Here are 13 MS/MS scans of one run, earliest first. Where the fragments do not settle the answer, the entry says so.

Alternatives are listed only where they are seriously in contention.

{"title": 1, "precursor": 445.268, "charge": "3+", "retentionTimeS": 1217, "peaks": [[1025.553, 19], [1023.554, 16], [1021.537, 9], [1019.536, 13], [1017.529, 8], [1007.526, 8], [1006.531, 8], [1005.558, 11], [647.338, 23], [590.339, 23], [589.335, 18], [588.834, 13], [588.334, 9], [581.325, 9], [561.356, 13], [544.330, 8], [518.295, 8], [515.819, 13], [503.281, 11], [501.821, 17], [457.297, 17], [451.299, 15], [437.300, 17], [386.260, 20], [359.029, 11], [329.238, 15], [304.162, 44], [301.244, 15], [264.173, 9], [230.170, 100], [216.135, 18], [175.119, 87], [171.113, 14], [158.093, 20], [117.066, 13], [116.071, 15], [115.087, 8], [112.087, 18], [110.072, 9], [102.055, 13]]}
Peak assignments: 175.119 -> y1 +R | 304.162 -> y2 +E | 1005.558 -> y7 | 503.281 -> y7++ | 329.238 -> b1 +(tmt)-V | 386.260 -> b2 +G | 457.297 -> b3 +A | 544.330 -> b4 +S | 451.299 -> b5++ +K(tmt) | 515.819 -> b6++ +E | 158.093 -> y1-NH3 | 301.244 -> a1 | 102.055 -> immonium E | 112.087 -> immonium R-NH3 | 230.170 -> intact tag
First choice: (tmt)-VGASK(tmt)EER 99%
PTMs: a TMT 6/10/11-plex tag on the N-terminus and a TMT 6/10/11-plex tag on K5

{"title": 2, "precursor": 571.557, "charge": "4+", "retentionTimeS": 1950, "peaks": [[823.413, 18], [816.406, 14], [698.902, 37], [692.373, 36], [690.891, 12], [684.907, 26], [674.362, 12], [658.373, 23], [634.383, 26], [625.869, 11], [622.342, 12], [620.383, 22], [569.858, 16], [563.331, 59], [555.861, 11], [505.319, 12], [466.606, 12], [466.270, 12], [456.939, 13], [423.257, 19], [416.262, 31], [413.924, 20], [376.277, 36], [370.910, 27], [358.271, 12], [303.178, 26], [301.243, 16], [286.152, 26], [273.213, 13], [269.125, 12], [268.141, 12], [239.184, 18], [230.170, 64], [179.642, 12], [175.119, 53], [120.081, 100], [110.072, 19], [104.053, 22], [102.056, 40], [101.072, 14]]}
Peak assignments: 175.119 -> y1 +R | 303.178 -> y2 +Q | 416.262 -> y3 +I | 563.331 -> y4 +F | 692.373 -> y5 +E | 823.413 -> y6 +M | 286.152 -> y2-NH3 | 674.362 -> y5-H2O | 101.072 -> immonium Q | 102.056 -> immonium E | 104.053 -> immonium M | 120.081 -> immonium F | 230.170 -> intact tag
First choice: (tmt)-RK(tmt)PM(ox)SQEEMEFIQR 85% or (tmt)-RK(tmt)PMSQEEM(ox)EFIQR 5%
The site of the modification is ambiguous.
PTMs: a TMT 6/10/11-plex tag on the N-terminus, a TMT 6/10/11-plex tag on K2 and oxidation on M4

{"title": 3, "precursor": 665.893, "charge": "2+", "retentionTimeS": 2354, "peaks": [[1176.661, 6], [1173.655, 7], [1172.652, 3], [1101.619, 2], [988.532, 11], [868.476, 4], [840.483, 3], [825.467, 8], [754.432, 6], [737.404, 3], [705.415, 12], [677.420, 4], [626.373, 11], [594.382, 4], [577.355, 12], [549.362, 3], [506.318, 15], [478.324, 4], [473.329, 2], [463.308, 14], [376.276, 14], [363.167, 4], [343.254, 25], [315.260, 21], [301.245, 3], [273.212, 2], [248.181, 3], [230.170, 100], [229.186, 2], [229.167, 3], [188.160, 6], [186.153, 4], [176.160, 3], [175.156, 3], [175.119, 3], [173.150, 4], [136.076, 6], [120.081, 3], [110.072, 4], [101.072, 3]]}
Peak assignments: 376.276 -> y1 +K(tmt) | 463.308 -> y2 +S | 626.373 -> y3 +Y | 754.432 -> y4 +Q | 825.467 -> y5 +A | 988.532 -> y6 +Y | 343.254 -> b1 +(tmt)-I | 506.318 -> b2 +Y | 577.355 -> b3 +A | 705.415 -> b4 +Q | 868.476 -> b5 +Y | 737.404 -> y4-NH3 | 315.260 -> a1 | 478.324 -> a2 | 549.362 -> a3 | 677.420 -> a4 | 840.483 -> a5 | 363.167 -> int YAQ | 101.072 -> immonium Q | 136.076 -> immonium Y | 230.170 -> intact tag
First choice: (tmt)-IYAQYSK(tmt) 99%
PTMs: a TMT 6/10/11-plex tag on the N-terminus and a TMT 6/10/11-plex tag on K7
Taxon: Mus musculus

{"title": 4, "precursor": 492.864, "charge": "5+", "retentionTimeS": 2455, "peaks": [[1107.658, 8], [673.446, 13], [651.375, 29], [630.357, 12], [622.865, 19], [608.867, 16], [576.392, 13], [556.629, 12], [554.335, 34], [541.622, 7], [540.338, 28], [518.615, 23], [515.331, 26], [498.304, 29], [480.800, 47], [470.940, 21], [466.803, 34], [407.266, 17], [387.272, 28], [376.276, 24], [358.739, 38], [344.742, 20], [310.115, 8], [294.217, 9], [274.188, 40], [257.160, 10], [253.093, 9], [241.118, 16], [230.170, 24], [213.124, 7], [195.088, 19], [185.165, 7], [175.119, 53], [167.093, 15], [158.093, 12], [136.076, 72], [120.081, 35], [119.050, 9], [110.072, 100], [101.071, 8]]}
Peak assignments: 175.119 -> y1 +R | 274.188 -> y2 +V | 387.272 -> y3 +L | 515.331 -> y4 +Q | 630.357 -> y5 +D | 294.217 -> b1++ +(tmt)-K(tmt) | 358.739 -> b2++ +E | 407.266 -> b3++ +P | 480.800 -> b4++ +F | 1107.658 -> b5 +F | 554.335 -> b5++ | 622.865 -> b6++ +H | 651.375 -> b7++ +G | 518.615 -> b9+++ +HD | 556.629 -> b10+++ +N | 158.093 -> y1-NH3 | 257.160 -> y2-NH3 | 498.304 -> y4-NH3 | 167.093 -> int HG-CO | 195.088 -> int HG | 253.093 -> int HD | 310.115 -> int GHD | 101.071 -> immonium Q | 110.072 -> immonium H | 120.081 -> immonium F | 136.076 -> immonium Y | 230.170 -> intact tag
First choice: (tmt)-K(tmt)EPFFHGHDNYDQLVR 99%
PTMs: a TMT 6/10/11-plex tag on the N-terminus and a TMT 6/10/11-plex tag on K1
Taxon: Mus musculus

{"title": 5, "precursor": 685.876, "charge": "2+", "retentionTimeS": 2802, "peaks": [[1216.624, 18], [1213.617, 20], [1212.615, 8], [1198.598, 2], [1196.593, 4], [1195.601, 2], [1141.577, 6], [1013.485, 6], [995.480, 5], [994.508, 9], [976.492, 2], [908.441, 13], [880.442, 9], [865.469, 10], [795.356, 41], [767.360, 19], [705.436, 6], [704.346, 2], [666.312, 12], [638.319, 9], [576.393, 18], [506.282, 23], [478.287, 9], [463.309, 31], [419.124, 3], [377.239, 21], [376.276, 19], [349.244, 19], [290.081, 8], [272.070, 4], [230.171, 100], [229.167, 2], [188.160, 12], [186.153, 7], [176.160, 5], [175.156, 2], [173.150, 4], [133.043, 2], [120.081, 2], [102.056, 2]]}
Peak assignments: 376.276 -> y1 +K(tmt) | 463.309 -> y2 +S | 576.393 -> y3 +I | 705.436 -> y4 +E | 865.469 -> y5 +C(cam) | 994.508 -> y6 +E | 377.239 -> b1 +(tmt)-F | 506.282 -> b2 +E | 666.312 -> b3 +C(cam) | 795.356 -> b4 +E | 908.441 -> b5 +I | 995.480 -> b6 +S | 976.492 -> y6-H2O | 349.244 -> a1 | 478.287 -> a2 | 638.319 -> a3 | 767.360 -> a4 | 880.442 -> a5 | 272.070 -> int EC(cam)-H2O | 290.081 -> int EC(cam) | 419.124 -> int EC(cam)E | 102.056 -> immonium E | 120.081 -> immonium F | 133.043 -> immonium C(cam) | 230.171 -> intact tag
First choice: (tmt)-FEC(cam)EISK(tmt) 99%
PTMs: a TMT 6/10/11-plex tag on the N-terminus, carbamidomethylation on C3 and a TMT 6/10/11-plex tag on K7
Taxon: Mus musculus

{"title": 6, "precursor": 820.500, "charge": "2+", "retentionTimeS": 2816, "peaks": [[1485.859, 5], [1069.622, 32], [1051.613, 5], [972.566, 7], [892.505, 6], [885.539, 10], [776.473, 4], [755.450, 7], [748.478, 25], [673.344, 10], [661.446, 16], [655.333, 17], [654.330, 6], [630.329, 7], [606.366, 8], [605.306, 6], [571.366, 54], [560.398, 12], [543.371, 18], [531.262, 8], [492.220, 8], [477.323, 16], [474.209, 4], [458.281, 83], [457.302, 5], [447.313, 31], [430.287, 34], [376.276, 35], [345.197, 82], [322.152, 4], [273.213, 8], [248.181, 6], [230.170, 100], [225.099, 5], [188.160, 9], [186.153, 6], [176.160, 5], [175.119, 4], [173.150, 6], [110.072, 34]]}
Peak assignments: 376.276 -> y1 +K(tmt) | 447.313 -> y2 +A | 560.398 -> y3 +I | 661.446 -> y4 +T | 748.478 -> y5 +S | 885.539 -> y6 +H | 972.566 -> y7 +S | 1069.622 -> y8 +P | 345.197 -> b1 +(tmt)-D | 458.281 -> b2 +L | 571.366 -> b3 +L | 755.450 -> b5 +PS | 892.505 -> b6 +H | 1051.613 -> y8-H2O | 430.287 -> a2 | 543.371 -> a3 | 225.099 -> int SH | 322.152 -> int PSH | 110.072 -> immonium H | 230.170 -> intact tag
First choice: (tmt)-DLLPSHSTIAK(tmt) 99%
PTMs: a TMT 6/10/11-plex tag on the N-terminus and a TMT 6/10/11-plex tag on K11
Taxon: Mus musculus

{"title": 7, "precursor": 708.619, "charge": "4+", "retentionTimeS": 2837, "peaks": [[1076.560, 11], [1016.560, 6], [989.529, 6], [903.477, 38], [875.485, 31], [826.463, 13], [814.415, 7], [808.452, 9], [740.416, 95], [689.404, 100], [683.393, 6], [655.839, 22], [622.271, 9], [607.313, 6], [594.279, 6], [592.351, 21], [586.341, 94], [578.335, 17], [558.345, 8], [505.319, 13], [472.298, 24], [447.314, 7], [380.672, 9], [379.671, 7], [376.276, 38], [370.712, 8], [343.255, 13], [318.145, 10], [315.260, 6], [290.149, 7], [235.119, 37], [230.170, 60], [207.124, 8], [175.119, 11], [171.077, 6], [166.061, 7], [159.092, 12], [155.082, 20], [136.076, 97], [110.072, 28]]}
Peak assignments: 376.276 -> y1 +K(tmt) | 505.319 -> y2 +E | 592.351 -> y3 +S | 689.404 -> y4 +P | 826.463 -> y5 +H | 989.529 -> y6 +Y | 1076.560 -> y7 +S | 607.313 -> y8++ +H | 655.839 -> y9++ +P | 814.415 -> y12++ +PGY | 343.255 -> b1 +(tmt)-I | 472.298 -> b2 +E | 586.341 -> b3 +N | 683.393 -> b4 +P | 740.416 -> b5 +G | 903.477 -> b6 +Y | 1016.560 -> b7 +L | 808.452 -> y5-H2O | 315.260 -> a1 | 558.345 -> a3 | 875.485 -> a6 | 155.082 -> int PG | 207.124 -> int PH-CO | 235.119 -> int PH | 318.145 -> int PGY | 622.271 -> int PHSYH | 110.072 -> immonium H | 136.076 -> immonium Y | 230.170 -> intact tag
First choice: (tmt)-IENPGYLTSPGYPHSYHPSEK(tmt) 99%
PTMs: a TMT 6/10/11-plex tag on the N-terminus and a TMT 6/10/11-plex tag on K21
Taxon: Mus musculus

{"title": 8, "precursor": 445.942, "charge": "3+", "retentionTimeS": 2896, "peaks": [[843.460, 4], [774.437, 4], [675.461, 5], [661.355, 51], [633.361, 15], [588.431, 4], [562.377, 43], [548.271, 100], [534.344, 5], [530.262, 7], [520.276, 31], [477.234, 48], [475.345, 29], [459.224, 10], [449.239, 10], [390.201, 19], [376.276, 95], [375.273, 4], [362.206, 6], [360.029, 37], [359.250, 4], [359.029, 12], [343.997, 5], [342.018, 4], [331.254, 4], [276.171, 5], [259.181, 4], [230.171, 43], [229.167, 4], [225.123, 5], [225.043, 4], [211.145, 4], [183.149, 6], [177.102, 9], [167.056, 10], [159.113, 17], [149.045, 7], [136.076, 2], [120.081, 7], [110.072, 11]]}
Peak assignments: 376.276 -> y1 +K(tmt) | 475.345 -> y2 +V | 562.377 -> y3 +S | 675.461 -> y4 +L | 390.201 -> b1 +(tmt)-C(cam) | 477.234 -> b2 +S | 548.271 -> b3 +A | 661.355 -> b4 +L | 774.437 -> b5 +L | 359.250 -> y1-NH3 | 459.224 -> b2-H2O | 530.262 -> b3-H2O | 843.460 -> b6-H2O | 362.206 -> a1 | 449.239 -> a2 | 520.276 -> a3 | 633.361 -> a4 | 230.171 -> intact tag
First choice: (tmt)-C(cam)SALLSVK(tmt) 99%
PTMs: a TMT 6/10/11-plex tag on the N-terminus, carbamidomethylation on C1 and a TMT 6/10/11-plex tag on K8
Taxon: Mus musculus

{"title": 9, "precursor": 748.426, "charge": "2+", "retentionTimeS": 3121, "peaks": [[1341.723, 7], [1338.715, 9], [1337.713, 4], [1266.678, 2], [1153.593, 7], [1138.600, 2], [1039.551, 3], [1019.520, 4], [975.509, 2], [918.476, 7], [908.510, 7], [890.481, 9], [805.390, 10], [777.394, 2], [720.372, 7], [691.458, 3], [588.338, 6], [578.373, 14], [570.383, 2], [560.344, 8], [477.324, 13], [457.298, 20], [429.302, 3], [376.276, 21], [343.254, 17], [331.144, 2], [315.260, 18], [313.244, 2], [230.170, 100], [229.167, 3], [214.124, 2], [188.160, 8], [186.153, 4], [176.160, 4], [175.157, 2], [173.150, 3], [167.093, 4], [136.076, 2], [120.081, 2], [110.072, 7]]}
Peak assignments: 376.276 -> y1 +K(tmt) | 477.324 -> y2 +T | 578.373 -> y3 +T | 691.458 -> y4 +L | 908.510 -> y6 +C(cam)G | 1039.551 -> y7 +M | 1153.593 -> y8 +N | 343.254 -> b1 +(tmt)-I | 457.298 -> b2 +N | 588.338 -> b3 +M | 805.390 -> b5 +C(cam)G | 918.476 -> b6 +L | 1019.520 -> b7 +T | 315.260 -> a1 | 429.302 -> a2 | 560.344 -> a3 | 777.394 -> a5 | 890.481 -> a6 | 331.144 -> int C(cam)GL | 230.170 -> intact tag
First choice: (tmt)-INMC(cam)GLTTK(tmt) 99%
PTMs: a TMT 6/10/11-plex tag on the N-terminus, carbamidomethylation on C4 and a TMT 6/10/11-plex tag on K9
Taxon: Mus musculus

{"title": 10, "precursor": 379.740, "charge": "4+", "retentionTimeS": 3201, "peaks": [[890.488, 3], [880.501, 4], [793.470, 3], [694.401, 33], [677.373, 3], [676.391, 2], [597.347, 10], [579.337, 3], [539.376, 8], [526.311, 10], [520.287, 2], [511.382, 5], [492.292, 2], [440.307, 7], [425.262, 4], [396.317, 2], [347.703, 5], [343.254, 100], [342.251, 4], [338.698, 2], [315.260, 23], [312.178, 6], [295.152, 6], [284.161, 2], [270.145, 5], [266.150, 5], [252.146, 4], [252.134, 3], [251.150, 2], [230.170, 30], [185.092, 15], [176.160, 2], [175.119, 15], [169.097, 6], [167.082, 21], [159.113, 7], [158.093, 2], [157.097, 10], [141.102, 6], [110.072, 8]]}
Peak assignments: 175.119 -> y1 +R | 312.178 -> y2 +H | 425.262 -> y3 +I | 526.311 -> y4 +T | 597.347 -> y5 +A | 694.401 -> y6 +P | 347.703 -> y6++ | 793.470 -> y7 +V | 880.501 -> y8 +S | 343.254 -> b1 +(tmt)-L | 440.307 -> b2 +P | 539.376 -> b3 +V | 158.093 -> y1-NH3 | 295.152 -> y2-NH3 | 579.337 -> y5-H2O | 676.391 -> y6-H2O | 677.373 -> y6-NH3 | 338.698 -> y6-H2O++ | 315.260 -> a1 | 511.382 -> a3 | 141.102 -> int PA-CO | 157.097 -> int PS-CO | 167.082 -> int PS-H2O | 169.097 -> int PA | 185.092 -> int PS | 251.150 -> int IH | 252.134 -> int PAT-H2O | 266.150 -> int VPS-H2O | 270.145 -> int PAT | 284.161 -> int VPS | 520.287 -> int PATIH | 110.072 -> immonium H | 230.170 -> intact tag
First choice: (tmt)-LPVPSVPATIHR 90%
PTMs: a TMT 6/10/11-plex tag on the N-terminus
Taxon: Mus musculus

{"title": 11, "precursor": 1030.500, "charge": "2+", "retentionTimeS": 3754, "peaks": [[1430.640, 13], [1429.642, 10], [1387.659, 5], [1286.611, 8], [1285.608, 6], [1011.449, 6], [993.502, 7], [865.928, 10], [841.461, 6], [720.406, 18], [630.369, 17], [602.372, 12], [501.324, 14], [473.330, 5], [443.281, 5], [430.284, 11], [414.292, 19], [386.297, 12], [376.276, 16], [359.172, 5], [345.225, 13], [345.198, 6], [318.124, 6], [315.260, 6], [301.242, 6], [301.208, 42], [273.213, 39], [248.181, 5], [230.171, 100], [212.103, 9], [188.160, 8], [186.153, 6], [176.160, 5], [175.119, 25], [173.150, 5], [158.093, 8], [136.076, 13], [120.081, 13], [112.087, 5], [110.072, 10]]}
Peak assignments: 175.119 -> y1 +R | 1429.642 -> y12 | 301.208 -> b1 +(tmt)-A | 414.292 -> b2 +I | 501.324 -> b3 +S | 630.369 -> b4 +E | 841.461 -> b6 +PN | 158.093 -> y1-NH3 | 318.124 -> y2-NH3 | 273.213 -> a1 | 386.297 -> a2 | 473.330 -> a3 | 602.372 -> a4 | 212.103 -> int PN | 359.172 -> int PNF | 112.087 -> immonium R-NH3 | 120.081 -> immonium F | 136.076 -> immonium Y | 230.171 -> intact tag | 1430.640 -> y12 isotope
First choice: (tmt)-AISEPNFSVAYANMC(cam)R with an M+1 precursor 65%

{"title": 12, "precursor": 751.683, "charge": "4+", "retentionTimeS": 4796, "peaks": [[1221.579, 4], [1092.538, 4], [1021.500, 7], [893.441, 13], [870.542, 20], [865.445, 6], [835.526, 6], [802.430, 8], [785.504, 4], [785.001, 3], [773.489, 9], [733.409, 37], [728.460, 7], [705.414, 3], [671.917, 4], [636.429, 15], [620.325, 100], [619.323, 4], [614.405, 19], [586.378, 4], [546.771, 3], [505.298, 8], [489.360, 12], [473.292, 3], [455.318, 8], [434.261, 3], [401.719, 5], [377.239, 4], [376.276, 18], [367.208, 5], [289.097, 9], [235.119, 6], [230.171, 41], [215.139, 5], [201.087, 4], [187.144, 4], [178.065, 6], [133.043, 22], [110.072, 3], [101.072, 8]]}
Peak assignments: 376.276 -> y1 +K(tmt) | 489.360 -> y2 +I | 636.429 -> y3 +F | 773.489 -> y4 +H | 870.542 -> y5 +P | 614.405 -> y6++ +K(tmt) | 671.917 -> y7++ +D | 728.460 -> y8++ +I | 785.001 -> y9++ +I | 835.526 -> y10++ +T | 377.239 -> b1 +(tmt)-F | 434.261 -> b2 +G | 505.298 -> b3 +A | 620.325 -> b4 +D | 733.409 -> b5 +I | 893.441 -> b6 +C(cam) | 1021.500 -> b7 +Q | 1092.538 -> b8 +A | 1221.579 -> b9 +E | 705.414 -> a5 | 865.445 -> a6 | 187.144 -> int LT-CO | 201.087 -> int AE | 215.139 -> int LT | 235.119 -> int PH | 289.097 -> int C(cam)Q | 455.318 -> int K(tmt)P | 473.292 -> int DK(tmt) | 586.378 -> int IDK(tmt) | 101.072 -> immonium Q | 110.072 -> immonium H | 133.043 -> immonium C(cam) | 230.171 -> intact tag | 785.504 -> y9++ isotope
First choice: (tmt)-FGADIC(cam)QAELTIIDK(tmt)PHFIK(tmt) 99%
PTMs: a TMT 6/10/11-plex tag on the N-terminus, carbamidomethylation on C6, a TMT 6/10/11-plex tag on K15 and a TMT 6/10/11-plex tag on K20
Taxon: Mus musculus

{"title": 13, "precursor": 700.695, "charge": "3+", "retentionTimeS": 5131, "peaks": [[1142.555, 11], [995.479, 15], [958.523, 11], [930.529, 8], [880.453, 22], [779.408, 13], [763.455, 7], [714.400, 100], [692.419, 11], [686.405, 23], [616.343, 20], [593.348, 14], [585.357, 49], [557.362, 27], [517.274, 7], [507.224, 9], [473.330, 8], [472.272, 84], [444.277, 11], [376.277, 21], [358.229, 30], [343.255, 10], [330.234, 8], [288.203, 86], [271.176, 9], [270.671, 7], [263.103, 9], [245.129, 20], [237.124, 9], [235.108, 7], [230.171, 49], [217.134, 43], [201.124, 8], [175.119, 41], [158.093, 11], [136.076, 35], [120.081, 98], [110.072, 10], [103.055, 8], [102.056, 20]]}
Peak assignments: 175.119 -> y1 +R | 288.203 -> y2 +L | 517.274 -> y4 +ND | 616.343 -> y5 +V | 779.408 -> y6 +Y | 880.453 -> y7 +T | 995.479 -> y8 +D | 1142.555 -> y9 +F | 358.229 -> b1 +(tmt)-Q | 472.272 -> b2 +N | 585.357 -> b3 +L | 714.400 -> b4 +E | 958.523 -> b6 +PF | 158.093 -> y1-NH3 | 271.176 -> y2-NH3 | 330.234 -> a1 | 444.277 -> a2 | 557.362 -> a3 | 686.405 -> a4 | 930.529 -> a6 | 217.134 -> int PF-CO | 235.108 -> int FD-CO | 245.129 -> int PF | 263.103 -> int FD | 507.224 -> int PFFD | 102.056 -> immonium E | 120.081 -> immonium F | 136.076 -> immonium Y | 230.171 -> intact tag
First choice: (tmt)-QNLEPFFDTYVNDLR 99%
PTMs: a TMT 6/10/11-plex tag on the N-terminus
Taxon: Mus musculus

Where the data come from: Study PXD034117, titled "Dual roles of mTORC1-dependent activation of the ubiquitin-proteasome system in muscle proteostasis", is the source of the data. The biological source of the sample is Mus musculus. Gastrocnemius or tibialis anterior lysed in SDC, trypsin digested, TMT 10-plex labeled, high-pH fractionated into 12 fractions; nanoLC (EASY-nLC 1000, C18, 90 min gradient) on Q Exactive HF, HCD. Experimental condition: material: skeletal muscle. The protein sample was treated with trypsin for digestion. Mass spectrometer: Q Exactive HF.